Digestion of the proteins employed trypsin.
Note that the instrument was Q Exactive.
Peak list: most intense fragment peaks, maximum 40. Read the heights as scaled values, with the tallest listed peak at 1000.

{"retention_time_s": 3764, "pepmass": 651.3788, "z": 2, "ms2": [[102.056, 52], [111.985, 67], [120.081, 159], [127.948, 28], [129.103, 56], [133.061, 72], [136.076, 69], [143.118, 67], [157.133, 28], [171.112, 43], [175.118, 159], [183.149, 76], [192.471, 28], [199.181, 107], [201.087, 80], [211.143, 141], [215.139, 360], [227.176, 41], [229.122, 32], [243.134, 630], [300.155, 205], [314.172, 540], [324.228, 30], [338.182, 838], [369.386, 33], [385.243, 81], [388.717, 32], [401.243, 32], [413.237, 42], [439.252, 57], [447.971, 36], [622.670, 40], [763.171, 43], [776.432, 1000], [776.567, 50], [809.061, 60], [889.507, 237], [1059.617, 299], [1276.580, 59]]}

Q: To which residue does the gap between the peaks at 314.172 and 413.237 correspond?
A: Here the gap is 99.065, a match for valine (V) with its residue mass of 99.068.

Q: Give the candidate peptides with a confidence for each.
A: IEAVLPLLDYR
Estimated probability: 0.99

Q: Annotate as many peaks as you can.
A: 102.056 = imm E | 136.076 = imm Y | 143.118 = int AV-28 | 171.112 = int AV | 175.118 = y1 | 183.149 = int LP-28 | 199.181 = int LL-28 | 201.087 = int EA | 211.143 = int LP | 215.139 = a2 | 227.176 = int LL | 243.134 = b2 | 300.155 = int EAV | 314.172 = b3 | 324.228 = int LPL | 338.182 = y2 | 385.243 = a4 | 388.717 = y6^2+ | 413.237 = b4 | 439.252 = int PLLD | 776.432 = y6 | 889.507 = y7 | 1059.617 = y9